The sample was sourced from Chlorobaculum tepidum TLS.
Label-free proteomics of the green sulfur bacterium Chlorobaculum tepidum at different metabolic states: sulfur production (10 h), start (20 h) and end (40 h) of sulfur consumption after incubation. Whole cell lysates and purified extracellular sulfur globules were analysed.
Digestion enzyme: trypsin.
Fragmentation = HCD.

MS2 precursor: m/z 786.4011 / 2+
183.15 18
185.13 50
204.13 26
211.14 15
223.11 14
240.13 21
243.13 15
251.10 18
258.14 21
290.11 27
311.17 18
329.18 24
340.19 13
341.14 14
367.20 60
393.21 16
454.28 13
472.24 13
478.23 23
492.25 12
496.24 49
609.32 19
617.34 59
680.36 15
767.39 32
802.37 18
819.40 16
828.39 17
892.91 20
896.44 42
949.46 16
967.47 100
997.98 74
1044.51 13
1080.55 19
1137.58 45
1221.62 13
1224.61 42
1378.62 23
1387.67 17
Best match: LAYSGIAESAIEYGK, 99%
Mods: none | Molecular formula: C71H110N16O24 | Calculated mass: 1570.7879 Da | Intensity explained: 63% | Backbone bonds with an ion: 12 of 14 | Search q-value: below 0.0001 | Source protein: NAD-dependent epimerase/dehydratase family protein (CT0230, Q8KFU2) | Residues: 46-60 | Protein's organism: Chlorobaculum tepidum | Observed mass: 1570.788 Da | Stretches of unproven order: L1-A2, G14-K15
Peak assignments:
183.15 18 unknown
185.13 50 b2+
204.13 26 y2+
211.14 15 unknown
223.11 14 int YS-CO
240.13 21 int SGI-H2O
243.13 15 int IE
251.10 18 int YS
258.14 21 int SGI
290.11 27 unknown
311.17 18 unknown
329.18 24 int SGIA
340.19 13 unknown
341.14 14 unknown
367.20 60 y3+
393.21 16 unknown
454.28 13 unknown
472.24 13 unknown
478.23 23 y4-H2O+
492.25 12 b5+
496.24 49 y4+
609.32 19 y5+
617.34 59 unknown
680.36 15 y6+
767.39 32 y7+
802.37 18 unknown
819.40 16 unknown
828.39 17 unknown
892.91 20 unknown
896.44 42 y8+
949.46 16 y9-H2O+
967.47 100 y9+
997.98 74 unknown
1044.51 13 unknown
1080.55 19 y10+
1137.58 45 y11+
1221.62 13 unknown
1224.61 42 y12+
1378.62 23 unknown
1387.67 17 y13+